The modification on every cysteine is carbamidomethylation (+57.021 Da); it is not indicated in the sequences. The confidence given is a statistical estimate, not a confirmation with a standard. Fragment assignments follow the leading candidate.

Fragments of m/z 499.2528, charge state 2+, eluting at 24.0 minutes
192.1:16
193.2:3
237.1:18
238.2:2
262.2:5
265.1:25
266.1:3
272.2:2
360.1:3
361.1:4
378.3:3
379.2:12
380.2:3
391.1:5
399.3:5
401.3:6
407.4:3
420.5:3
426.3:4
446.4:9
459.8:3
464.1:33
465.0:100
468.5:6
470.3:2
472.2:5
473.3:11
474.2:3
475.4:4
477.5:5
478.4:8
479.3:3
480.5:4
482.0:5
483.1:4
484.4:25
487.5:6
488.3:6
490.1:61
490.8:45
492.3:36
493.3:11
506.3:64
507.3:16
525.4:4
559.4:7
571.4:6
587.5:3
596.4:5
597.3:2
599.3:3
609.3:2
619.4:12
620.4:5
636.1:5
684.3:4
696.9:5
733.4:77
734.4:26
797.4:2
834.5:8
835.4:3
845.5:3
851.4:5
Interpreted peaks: 262.2 = y2, 506.3 = y4, 619.4 = y5, 733.4 = y6, 834.5 = y7, 265.1 = b2, 379.2 = b3, 492.3 = b4, 851.4 = b7, 361.1 = b3-H2O, 571.4 = b5-H2O, 237.1 = a2, 490.1 = parent-H2O++, 380.2 = b3 isotope, 493.3 = b4 isotope, 507.3 = y4 isotope, 620.4 = y5 isotope, 734.4 = y6 isotope, 835.4 = y7 isotope
Ranked matches:
  YTNIPFDK [99%]
Theoretical neutral mass: 996.4916 Da
Precursor error: -0.6 ppm
Share of listed intensity explained: 50%
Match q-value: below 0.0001
Residues whose order the peaks leave open: P5-F6

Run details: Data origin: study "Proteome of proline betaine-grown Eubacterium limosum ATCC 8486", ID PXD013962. Material from Eubacterium limosum was analysed. Experimental condition: strain: ATCC 8486; material: cells; medium: defined medium with 50 mM proline betaine; treatment: growth substrate proline betaine. Digestion was done with trypsin. Run on Orbitrap Fusion. The fragment scans are low resolution (about ±0.5 m/z).